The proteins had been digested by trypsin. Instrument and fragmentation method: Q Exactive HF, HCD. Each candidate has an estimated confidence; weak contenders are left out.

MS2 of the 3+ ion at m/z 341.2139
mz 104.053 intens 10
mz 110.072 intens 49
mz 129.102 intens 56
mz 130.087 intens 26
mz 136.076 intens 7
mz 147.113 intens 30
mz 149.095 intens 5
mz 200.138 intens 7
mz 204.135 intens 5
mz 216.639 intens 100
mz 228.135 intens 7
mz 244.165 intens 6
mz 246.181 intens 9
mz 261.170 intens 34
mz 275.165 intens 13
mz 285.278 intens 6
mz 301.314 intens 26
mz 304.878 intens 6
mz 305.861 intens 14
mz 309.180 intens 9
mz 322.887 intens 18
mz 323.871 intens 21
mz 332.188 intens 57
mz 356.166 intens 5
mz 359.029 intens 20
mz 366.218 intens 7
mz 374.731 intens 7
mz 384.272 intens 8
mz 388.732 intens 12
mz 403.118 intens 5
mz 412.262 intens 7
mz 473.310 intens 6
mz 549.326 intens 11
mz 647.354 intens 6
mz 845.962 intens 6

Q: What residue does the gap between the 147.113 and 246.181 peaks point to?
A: The spacing comes out at 99.068. That corresponds to valine (V), residue mass 99.068.

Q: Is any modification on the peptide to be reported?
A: Nope.

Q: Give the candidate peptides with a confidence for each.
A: LRAAHNLVK (prob. 0.99)

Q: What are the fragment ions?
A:
- 332.188: b6++
- 129.102: y1-H2O
- 110.072: Imm-H
- 147.113: y1
- 130.087: y1-NH3
- 275.165: b5++
- 388.732: b7++
- 549.326: b5
- 246.181: y2
- 384.272: a4
- 412.262: b4
- 473.310: y4